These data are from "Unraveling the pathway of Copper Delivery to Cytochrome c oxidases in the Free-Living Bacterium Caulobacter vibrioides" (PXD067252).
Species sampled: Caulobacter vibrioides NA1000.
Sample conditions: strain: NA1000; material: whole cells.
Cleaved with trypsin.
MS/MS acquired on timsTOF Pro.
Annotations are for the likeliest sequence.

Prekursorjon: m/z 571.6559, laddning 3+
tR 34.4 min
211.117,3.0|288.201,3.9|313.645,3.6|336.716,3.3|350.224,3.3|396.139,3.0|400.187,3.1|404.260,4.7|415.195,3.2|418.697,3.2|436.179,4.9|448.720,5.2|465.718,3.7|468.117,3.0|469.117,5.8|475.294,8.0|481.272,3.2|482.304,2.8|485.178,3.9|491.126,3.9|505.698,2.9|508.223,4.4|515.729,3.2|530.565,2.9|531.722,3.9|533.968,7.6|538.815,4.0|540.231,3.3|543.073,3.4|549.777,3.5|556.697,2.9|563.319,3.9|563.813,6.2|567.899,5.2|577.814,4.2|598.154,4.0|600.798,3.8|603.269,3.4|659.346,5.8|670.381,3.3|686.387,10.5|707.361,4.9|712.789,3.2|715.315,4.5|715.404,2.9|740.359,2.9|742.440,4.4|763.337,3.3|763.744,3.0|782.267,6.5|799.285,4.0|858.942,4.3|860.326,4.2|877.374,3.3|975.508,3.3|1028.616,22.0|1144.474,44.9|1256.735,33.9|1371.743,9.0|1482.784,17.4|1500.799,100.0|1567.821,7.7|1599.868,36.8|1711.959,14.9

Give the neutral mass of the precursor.
1711.946 Da, found by subtracting 1.00728 from the m/z and multiplying the difference by 3.

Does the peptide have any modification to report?
Negative.

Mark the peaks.
1500.799 → y12
1599.868 → y13
1256.735 → y10
1028.616 → y8
1482.784 → y12-H2O
686.387 → y11^2
1371.743 → y11
563.813 → y9-NH3^2
288.201 → y2
563.319 → y9-H2O^2
336.716 → y5^2

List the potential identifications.
LVEDLDLKDRVELR
Confidence: 99%

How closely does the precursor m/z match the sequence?
Theory gives m/z 571.6562; the error is then -0.6 ppm.

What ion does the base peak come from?
m/z 1500.799: y12, the last 12 residues (EDLDLKDRVELR), charge 1+.